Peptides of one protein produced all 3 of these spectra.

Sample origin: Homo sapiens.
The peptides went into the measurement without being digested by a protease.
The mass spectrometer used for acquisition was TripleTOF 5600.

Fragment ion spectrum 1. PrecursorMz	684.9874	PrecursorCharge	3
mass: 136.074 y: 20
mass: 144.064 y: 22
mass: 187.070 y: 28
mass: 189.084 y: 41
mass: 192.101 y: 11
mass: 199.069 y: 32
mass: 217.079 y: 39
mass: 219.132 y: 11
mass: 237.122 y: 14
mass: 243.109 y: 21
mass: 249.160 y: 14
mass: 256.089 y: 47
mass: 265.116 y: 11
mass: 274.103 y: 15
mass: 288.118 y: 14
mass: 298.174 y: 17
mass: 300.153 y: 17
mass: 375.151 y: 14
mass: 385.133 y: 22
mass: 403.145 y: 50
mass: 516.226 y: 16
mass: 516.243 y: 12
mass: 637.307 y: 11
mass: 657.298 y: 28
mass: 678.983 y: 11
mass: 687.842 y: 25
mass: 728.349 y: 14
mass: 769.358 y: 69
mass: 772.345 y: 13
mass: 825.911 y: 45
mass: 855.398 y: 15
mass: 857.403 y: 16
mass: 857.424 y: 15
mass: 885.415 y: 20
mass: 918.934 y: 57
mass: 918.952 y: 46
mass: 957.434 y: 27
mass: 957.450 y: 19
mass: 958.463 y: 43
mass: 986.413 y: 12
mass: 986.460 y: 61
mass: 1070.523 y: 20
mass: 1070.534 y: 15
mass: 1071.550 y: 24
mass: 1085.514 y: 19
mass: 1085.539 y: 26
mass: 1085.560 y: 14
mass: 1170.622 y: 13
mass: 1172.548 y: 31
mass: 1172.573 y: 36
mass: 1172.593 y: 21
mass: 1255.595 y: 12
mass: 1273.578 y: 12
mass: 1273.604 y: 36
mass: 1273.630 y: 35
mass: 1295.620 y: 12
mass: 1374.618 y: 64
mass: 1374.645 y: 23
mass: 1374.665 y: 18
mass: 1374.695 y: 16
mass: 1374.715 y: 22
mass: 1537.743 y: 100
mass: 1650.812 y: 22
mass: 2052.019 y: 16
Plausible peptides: {"DTGEIYTTSVTLDREEHS": "confident"}
Peak annotations: 1537.74 -> y13; 769.36 -> y13++; 986.46 -> y8; 918.93 -> y16++; 403.15 -> b4; 256.09 -> b3-H2O; 825.91 -> y14++; 189.08 -> a2; 217.08 -> b2; 1273.60 -> y11; 199.07 -> b2-H2O; 1172.55 -> y10; 187.07 -> int. GE; 657.30 -> y5; 687.84 -> y12++; 1374.65 -> y12; 385.13 -> b4-H2O; 1650.81 -> y14; 243.11 -> y2; 136.07 -> imm. Y; 885.42 -> y7; 1085.51 -> y9; 300.15 -> int. GEI; 516.23 -> b5; 274.10 -> b3; 375.15 -> a4; 288.12 -> int. TGE; 237.12 -> int. YT-CO; 772.35 -> y6; 1255.60 -> y11-H2O; 678.98 -> precursor-H2O+++; 265.12 -> int. YT; 637.31 -> y11++

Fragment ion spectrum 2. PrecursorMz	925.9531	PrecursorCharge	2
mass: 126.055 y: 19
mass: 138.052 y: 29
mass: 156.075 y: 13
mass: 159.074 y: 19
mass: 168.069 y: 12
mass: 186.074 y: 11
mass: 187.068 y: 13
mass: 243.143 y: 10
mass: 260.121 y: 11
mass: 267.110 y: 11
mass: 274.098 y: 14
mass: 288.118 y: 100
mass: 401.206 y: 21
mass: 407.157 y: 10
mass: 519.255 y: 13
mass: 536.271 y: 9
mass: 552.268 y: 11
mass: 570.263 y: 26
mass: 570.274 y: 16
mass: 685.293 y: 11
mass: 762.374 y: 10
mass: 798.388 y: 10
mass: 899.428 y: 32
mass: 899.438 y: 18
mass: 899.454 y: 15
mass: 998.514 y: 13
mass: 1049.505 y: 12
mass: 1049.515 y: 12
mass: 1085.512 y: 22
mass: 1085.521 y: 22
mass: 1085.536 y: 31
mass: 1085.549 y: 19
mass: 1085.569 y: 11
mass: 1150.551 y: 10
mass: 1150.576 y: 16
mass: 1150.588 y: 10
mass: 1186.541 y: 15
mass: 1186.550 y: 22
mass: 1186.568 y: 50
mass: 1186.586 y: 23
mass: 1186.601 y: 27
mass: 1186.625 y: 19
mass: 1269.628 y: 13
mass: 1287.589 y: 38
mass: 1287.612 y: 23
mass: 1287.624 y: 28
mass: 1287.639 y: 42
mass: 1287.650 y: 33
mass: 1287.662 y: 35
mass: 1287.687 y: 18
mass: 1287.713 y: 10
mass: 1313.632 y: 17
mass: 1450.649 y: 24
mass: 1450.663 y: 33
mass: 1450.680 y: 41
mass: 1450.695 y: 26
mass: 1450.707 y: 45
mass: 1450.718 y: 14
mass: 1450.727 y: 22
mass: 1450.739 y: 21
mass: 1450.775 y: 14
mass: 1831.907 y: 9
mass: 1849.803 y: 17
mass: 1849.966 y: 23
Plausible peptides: {"TGEIYTTSVTLDREEH": "confident"}
Peak annotations: 288.12 -> b3; 1186.57 -> y10; 1450.68 -> y12; 899.43 -> y7; 570.26 -> y4; 1287.61 -> y11; 1085.52 -> y9; 401.21 -> b4; 159.07 -> b2; 156.08 -> y1; 1269.63 -> y11-H2O; 998.51 -> y8; 552.27 -> y4-H2O; 685.29 -> y5; 260.12 -> a3; 267.11 -> y2-H2O; 798.39 -> y6

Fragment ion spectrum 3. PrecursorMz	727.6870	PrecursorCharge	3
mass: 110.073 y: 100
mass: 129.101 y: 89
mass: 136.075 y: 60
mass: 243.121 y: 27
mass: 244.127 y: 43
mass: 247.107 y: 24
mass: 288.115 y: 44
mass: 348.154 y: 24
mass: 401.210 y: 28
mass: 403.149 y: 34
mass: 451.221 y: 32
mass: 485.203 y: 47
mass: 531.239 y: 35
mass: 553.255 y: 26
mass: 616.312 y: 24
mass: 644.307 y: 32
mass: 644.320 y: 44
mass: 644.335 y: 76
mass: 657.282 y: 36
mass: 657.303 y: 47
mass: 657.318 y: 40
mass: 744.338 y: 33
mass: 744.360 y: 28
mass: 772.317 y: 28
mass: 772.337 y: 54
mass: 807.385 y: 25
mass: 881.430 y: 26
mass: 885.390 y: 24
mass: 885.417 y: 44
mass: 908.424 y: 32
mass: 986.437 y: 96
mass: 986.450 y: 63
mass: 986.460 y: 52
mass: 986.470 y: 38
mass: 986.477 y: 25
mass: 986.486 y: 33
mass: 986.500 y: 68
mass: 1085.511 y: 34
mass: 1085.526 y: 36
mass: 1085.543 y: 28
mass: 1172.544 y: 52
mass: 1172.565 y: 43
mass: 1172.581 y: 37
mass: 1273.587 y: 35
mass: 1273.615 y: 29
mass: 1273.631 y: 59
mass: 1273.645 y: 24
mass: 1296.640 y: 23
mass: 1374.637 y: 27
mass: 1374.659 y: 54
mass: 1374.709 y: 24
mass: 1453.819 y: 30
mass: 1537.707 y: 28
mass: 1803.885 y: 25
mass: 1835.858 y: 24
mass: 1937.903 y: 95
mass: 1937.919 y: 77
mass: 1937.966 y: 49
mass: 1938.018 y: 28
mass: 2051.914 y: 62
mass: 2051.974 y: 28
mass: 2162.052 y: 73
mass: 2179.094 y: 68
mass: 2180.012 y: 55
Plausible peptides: {"KDTGEIYTTSVTLDREEHS": "confident"}
Peak annotations: 110.07 -> imm. H; 1937.90 -> y17; 986.45 -> y8; 136.08 -> imm. Y; 1374.66 -> y12; 1172.54 -> y10; 657.30 -> y5; 485.20 -> y8-NH3++; 644.32 -> b6; 288.12 -> int. TGE; 885.42 -> y7; 244.13 -> b2; 1085.53 -> y9; 531.24 -> b5; 403.15 -> int. DTGE; 908.42 -> b8; 1273.62 -> y11; 1537.71 -> y13; 772.32 -> y6; 881.43 -> y15-H2O++; 807.39 -> b7; 1296.64 -> b12

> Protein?
Desmoglein-2 (DSG2, Q14126).

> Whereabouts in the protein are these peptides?
KDTGEIYTTSVTLDREEHS (215-233), DTGEIYTTSVTLDREEHS (216-233), TGEIYTTSVTLDREEH (217-232).

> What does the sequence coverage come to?
Covered: 19 of 1118 residues = 2%.